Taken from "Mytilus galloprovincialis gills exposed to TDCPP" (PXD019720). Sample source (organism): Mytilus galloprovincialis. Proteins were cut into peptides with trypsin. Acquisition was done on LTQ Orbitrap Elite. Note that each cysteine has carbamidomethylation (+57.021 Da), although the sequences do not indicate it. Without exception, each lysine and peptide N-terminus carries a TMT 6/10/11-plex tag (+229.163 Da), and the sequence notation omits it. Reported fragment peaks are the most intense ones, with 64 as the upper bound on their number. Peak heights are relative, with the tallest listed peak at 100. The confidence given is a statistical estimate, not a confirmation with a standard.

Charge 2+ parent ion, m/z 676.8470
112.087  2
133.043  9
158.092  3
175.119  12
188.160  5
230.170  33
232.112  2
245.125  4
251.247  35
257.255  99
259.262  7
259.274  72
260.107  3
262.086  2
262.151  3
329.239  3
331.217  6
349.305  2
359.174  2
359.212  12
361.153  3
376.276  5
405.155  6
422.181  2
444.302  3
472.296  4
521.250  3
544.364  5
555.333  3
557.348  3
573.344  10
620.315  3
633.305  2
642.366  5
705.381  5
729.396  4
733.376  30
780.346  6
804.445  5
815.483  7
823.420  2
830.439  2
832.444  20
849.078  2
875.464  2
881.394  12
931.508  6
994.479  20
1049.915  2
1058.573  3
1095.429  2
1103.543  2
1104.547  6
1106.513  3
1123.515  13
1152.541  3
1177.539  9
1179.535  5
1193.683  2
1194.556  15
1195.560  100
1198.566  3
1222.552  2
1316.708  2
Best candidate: ELTCVVCSR
Probability: 99%
Elemental formula: C52[13C]4H98N15[15N]O18S2 | Calculated mass: 1351.6791 Da | Mass error: +0.3 ppm | Share of listed intensity explained: 34% | Backbone bonds with an ion: 8 of 8 | Protein match: Short-chain collagen C4-like (MGAL_10B071522, A0A8B6FWC5) | Measured neutral mass: 1351.679 Da | Residues whose order the peaks leave open: none
Annotation: 112.087 Imm-R-NH3, 133.043 Imm-C(cam), 158.092 y1-NH3, 175.119 y1, 230.170 tag ion, 245.125 y2-NH3, 262.151 y2, 331.217 a1, 359.174 int CVV, 359.212 b1, 361.153 int TCV, 405.155 y3-NH3, 422.181 y3, 444.302 a2, 472.296 b2, 521.250 y4, 555.333 b3-H2O, 573.344 b3, 620.315 y5, 705.381 a4, 733.376 b4, 780.346 y6, 804.445 a5, 832.444 b5, 881.394 y7, 931.508 b6, 994.479 y8